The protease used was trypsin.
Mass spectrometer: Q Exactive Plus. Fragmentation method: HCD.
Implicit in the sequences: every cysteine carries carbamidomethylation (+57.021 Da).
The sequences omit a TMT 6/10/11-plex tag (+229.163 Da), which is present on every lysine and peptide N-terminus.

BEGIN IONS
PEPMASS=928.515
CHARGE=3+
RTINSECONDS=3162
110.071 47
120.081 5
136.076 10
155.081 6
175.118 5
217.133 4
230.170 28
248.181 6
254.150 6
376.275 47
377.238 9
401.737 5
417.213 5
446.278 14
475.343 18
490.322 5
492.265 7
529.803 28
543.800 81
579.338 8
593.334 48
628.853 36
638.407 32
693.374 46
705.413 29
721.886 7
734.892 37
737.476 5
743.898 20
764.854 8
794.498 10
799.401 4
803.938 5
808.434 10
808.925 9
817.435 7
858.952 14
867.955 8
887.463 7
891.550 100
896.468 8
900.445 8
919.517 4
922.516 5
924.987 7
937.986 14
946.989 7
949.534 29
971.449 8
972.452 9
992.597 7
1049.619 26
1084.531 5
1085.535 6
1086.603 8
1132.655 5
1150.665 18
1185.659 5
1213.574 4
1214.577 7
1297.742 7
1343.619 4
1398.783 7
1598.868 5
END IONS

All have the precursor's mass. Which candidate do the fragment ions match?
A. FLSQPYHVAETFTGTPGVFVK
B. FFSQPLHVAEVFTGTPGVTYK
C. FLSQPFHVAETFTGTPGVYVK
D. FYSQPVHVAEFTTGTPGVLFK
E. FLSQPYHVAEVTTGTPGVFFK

Final answer: C, FLSQPFHVAETFTGTPGVYVK. For the b and y ions, the match counts are 5 for A, 11 for B, 27 for C, 2 for D and 4 for E.

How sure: 99%
Fragment assignments: 110.071: H immonium; 120.081: F immonium; 136.076: Y immonium; 155.081: int. PG; 230.170: whole tag; 254.150: int. PGV; 376.275: y1; 377.238: b1; 417.213: int. PGVY; 446.278: y6++; 475.343: y2; 490.322: b2; 543.800: b7++; 593.334: b8++; 628.853: b9++; 638.407: y3; 693.374: b10++; 705.413: b4; 734.892: b11-H2O++; 737.476: y4; 743.898: b11++; 794.498: y5; 808.434: b12-H2O++; 808.925: b12-NH3++; 817.435: b12++; 858.952: b13-H2O++; 867.955: b13++; 887.463: b14-H2O++; 891.550: y6; 896.468: b14++; 937.986: b15-H2O++; 946.989: b15++; 949.534: b6; 992.597: y7; 1049.619: y8; 1132.655: y9-H2O; 1150.665: y9; 1185.659: b8; 1297.742: y10; 1398.783: y11; 1598.868: y13